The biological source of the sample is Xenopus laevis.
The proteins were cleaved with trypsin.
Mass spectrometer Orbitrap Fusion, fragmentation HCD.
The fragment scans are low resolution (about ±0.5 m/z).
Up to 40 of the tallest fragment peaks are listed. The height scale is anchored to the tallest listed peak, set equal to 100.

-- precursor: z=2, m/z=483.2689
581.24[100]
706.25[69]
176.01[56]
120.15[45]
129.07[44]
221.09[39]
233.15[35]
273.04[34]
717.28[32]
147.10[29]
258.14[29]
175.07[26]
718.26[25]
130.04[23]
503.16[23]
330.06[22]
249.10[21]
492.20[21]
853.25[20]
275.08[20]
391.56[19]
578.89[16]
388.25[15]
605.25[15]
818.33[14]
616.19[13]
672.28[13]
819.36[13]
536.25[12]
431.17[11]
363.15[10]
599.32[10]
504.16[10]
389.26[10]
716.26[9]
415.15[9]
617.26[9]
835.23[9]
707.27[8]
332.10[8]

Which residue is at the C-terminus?
Lysine (K).

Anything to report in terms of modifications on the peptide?
No.

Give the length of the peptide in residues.
A total of 8 residues.

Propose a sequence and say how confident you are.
{"FTTIDIQK": 0.99}

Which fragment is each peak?
147.10 y_1, 275.08 y_2, 388.25 y_3, 503.16 y_4, 616.19 y_5, 717.28 y_6, 818.33 y_7, 249.10 b_2, 129.07 y_1-H2O, 258.14 y_2-NH3, 599.32 y_5-NH3, 332.10 b_3-H2O, 221.09 a_2, 504.16 y_4 M+1

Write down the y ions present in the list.
y1, y2, y3, y4, y5, y6 and y7.

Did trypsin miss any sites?
Missed cleavages: none.

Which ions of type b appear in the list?
b2.

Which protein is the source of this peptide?
DNA mismatch repair protein (msh2.L, A0A1L8G6D6), residues 538 to 545; the same sequence is also encoded elsewhere (other genes: 2).